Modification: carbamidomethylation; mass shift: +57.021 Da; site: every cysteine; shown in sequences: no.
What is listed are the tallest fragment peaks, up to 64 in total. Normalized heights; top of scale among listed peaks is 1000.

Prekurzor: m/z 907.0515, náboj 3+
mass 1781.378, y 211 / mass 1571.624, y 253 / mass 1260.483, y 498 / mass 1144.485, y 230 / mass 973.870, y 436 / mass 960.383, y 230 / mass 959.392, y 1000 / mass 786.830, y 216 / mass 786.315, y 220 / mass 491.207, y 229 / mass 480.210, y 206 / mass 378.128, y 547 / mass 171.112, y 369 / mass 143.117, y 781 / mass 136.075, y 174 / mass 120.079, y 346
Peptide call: unassigned
Precursor neutral mass: 2718.133 Da

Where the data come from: Enzyme: trypsin. Instrument = Orbitrap Exploris 480; fragmentation = HCD.